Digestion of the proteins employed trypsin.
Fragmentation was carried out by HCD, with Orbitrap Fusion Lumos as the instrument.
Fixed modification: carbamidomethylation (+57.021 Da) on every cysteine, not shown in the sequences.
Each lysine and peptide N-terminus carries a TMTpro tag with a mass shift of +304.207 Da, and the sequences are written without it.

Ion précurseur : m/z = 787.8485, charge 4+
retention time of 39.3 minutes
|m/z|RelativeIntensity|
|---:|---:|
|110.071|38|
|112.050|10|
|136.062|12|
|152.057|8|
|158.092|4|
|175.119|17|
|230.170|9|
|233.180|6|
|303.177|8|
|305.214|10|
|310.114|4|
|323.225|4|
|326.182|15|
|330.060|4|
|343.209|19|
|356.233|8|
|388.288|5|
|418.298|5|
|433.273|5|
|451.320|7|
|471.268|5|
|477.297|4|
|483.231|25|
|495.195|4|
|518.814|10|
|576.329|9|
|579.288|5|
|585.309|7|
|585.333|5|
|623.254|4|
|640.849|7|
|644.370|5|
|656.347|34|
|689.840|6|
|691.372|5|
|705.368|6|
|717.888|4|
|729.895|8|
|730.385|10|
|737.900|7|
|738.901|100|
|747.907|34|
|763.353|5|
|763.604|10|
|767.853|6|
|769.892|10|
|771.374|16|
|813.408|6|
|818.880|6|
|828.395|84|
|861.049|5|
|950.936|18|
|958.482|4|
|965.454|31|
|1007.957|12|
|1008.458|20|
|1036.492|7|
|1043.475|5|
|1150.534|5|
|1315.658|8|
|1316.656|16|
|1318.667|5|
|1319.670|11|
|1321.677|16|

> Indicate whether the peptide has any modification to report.
Yes, report phosphorylation on T6.

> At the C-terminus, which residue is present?
R (arginine).

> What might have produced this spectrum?
LHRIET[+79.9663]DEEESCDNAHGDANQPAR
Match confidence: confident
Could also be: -

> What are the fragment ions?
110.071 -> imm. H | 158.092 -> y_1-NH3+ | 175.119 -> y_1+ | 305.214 -> whole tag | 310.114 -> internal HGD | 326.182 -> y_3-NH3+ | 343.209 -> y_3+ | 356.233 -> b_3++ | 418.298 -> b_1+ | 471.268 -> y_4+ | 477.297 -> b_5++ | 483.231 -> y_9++ | 518.814 -> b_6-H3PO4++ | 576.329 -> b_7-H3PO4++ | 585.309 -> y_5+ | 640.849 -> b_8-H3PO4++ | 656.347 -> y_6+ | 689.840 -> b_8++ | 705.368 -> b_9-H3PO4++ | 763.353 -> parent-H3PO4++++ | 763.604 -> parent-H3PO4++++ M+1 | 769.892 -> b_10-H3PO4++ | 771.374 -> y_7+ | 813.408 -> b_11-H3PO4++ | 818.880 -> b_10++ | 828.395 -> y_8+ | 950.936 -> b_13-H3PO4++ | 965.454 -> y_9+ | 1007.957 -> b_14-H3PO4++ | 1008.458 -> b_14-H3PO4++ M+1 | 1036.492 -> y_10+ | 1043.475 -> b_15-H3PO4++ | 1150.534 -> y_11+

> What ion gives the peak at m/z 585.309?
m/z 585.309 is labelled y_5+, which refers to the last 5 residues (NQPAR), charge 1+.